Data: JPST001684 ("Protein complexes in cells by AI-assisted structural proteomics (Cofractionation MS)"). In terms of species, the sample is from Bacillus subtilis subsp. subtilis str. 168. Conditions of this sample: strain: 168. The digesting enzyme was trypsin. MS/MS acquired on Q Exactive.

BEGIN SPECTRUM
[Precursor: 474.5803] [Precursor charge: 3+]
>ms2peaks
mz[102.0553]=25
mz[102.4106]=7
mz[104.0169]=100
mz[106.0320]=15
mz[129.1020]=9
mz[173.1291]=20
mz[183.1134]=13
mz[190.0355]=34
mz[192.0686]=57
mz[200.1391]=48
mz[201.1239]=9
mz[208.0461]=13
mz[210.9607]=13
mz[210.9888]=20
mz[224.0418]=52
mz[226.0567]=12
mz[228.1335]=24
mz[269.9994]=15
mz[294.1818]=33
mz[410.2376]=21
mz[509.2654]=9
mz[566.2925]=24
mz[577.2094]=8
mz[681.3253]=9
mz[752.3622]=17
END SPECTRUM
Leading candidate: NLLSIEADGSQFK 99%
Modified residues: none; Chemical formula: C62H100N16O22; Calculated mass: 1420.7198 Da; Mass error: -0.5 ppm; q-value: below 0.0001; Source protein: Uncharacterized acyl--CoA ligase YtcI (ytcI, C0SPB0); Residues: 151-163; Protein's organism: Bacillus subtilis; Stretches of unproven order: N1-L2, L3-E6, S10-Q11, F12-K13
Peak annotations: 294.1818 = y2, 509.2654 = y4, 566.2925 = y5, 681.3253 = y6, 752.3622 = y7, 228.1335 = b2, 129.1020 = y1-H2O, 410.2376 = b4-H2O, 200.1391 = a2, 102.0553 = imm E